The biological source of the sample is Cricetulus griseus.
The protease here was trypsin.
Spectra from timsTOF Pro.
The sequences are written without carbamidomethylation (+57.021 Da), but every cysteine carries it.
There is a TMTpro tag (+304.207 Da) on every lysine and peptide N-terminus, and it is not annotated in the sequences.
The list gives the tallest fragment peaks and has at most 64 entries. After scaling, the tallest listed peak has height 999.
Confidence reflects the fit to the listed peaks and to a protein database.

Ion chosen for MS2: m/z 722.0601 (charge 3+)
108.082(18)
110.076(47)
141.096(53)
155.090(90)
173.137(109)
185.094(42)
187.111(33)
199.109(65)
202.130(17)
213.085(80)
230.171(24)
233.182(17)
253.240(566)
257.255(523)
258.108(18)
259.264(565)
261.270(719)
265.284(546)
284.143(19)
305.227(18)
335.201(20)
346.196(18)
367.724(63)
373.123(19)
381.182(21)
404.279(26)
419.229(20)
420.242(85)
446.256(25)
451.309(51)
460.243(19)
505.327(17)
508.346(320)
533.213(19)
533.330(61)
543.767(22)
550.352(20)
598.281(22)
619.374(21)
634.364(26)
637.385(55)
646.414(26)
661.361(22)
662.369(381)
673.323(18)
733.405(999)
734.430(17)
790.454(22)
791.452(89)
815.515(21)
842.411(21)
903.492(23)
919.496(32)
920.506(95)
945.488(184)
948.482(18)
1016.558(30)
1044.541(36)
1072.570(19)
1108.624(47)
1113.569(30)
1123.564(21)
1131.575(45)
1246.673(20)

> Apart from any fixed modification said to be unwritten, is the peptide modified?
No modification to report.

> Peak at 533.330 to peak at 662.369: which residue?
Difference 129.039, in line with glutamate (E) (residue mass 129.043).

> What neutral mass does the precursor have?
It is 2163.158 Da, since (m/z − 1.00728) × 3 gives that value.

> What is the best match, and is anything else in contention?
DIEAPDVSIEGPEGK
Confidence: near certain, 99%
Competing matches: none close

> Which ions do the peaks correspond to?
- 367.724: y4 2+
- 420.242: b1
- 505.327: a2
- 508.346: y2
- 533.330: b2
- 619.374: y3-H2O
- 634.364: a3
- 637.385: y3
- 662.369: b3
- 733.405: b4
- 734.430: y4
- 791.452: y5
- 903.492: y6-NH3
- 920.506: y6
- 945.488: b6
- 1016.558: y7-NH3
- 1044.541: b7
- 1113.569: b8-H2O
- 1131.575: b8

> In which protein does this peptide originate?
Neuroblast differentiation-associated protein AHNAK isoform X20 (Ahnak, A0A9J7GVT0), residues 1417 to 1431.